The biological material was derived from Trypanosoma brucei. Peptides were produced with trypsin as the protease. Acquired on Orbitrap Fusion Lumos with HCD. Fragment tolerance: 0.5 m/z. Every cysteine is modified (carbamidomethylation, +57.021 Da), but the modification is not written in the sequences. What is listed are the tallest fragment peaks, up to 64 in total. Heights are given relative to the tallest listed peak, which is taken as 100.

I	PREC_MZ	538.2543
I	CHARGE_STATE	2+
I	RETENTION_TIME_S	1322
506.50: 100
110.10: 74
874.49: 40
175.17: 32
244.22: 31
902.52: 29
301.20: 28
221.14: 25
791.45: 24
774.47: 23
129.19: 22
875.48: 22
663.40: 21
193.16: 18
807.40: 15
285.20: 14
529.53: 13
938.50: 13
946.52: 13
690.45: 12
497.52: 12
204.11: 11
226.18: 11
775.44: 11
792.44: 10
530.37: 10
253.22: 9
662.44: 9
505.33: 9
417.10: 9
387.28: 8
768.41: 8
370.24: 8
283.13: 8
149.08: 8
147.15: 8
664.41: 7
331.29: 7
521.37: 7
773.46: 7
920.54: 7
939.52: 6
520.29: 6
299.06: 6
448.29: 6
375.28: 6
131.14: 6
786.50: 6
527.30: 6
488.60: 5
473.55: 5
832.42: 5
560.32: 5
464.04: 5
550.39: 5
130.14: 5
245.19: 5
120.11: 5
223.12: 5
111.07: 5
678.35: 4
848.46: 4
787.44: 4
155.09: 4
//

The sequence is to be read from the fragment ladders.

Precursor m/z 538.2543 at 2+ works out to 1074.494 Da neutral mass.

Starting from water plus a proton (19.018), the y series reads from the C-terminus:
y1 147.15: +128.13 = K/Q
y2 244.22: +97.07 = P
y3 301.20: +56.98 = G
y4 448.29: +147.09 = F
y5 505.33: +57.04 = G
y7 663.40: +158.07 = possibly A + S, or G + T (order not shown)
y8 791.45: +128.05 = K/Q
y9 938.50: +147.05 = maybe F, or M(+15.99)
Last y ion to whole peptide (MH+): 137.00 = H

Reading from the N-terminal end, the b series starts at a proton (1.007):
b2 285.20: +284.19 = possibly F + H, or H + M(+15.99), or K/Q + R (order not shown)
b ion 832.42: +547.22 = an unread stretch
What is left from the last b ion to MH+ less water: 225.07 = possibly K/Q + P (order not shown)

So far the sequence reads H<gap 147.05>(K/Q)<gap 158.07>GFGP(K/Q), with masses in place of the unread parts.

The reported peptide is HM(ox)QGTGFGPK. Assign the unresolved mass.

147.05 = M(ox) (calculated 147.035)
158.07 = GT (calculated 158.069)
Its calculated mass is 1074.492 Da, and the precursor gives 1074.494.

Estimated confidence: almost certain
Identified fragments: 120.11 [F immonium], 129.19 [y1-H2O], 147.15 [y1], 226.18 [y2-H2O], 244.22 [y2], 253.22 [y5²⁺], 283.13 [y3-H2O], 285.20 [b2], 301.20 [y3], 387.28 [y8-H2O²⁺], 448.29 [y4], 505.33 [y5], 529.53 [parent-H2O²⁺], 663.40 [y7], 664.41 [y7 13C], 773.46 [y8-H2O], 774.47 [y8-NH3], 791.45 [y8], 792.44 [y8 13C], 832.42 [b8], 920.54 [y9-H2O], 938.50 [y9], 939.52 [y9 13C]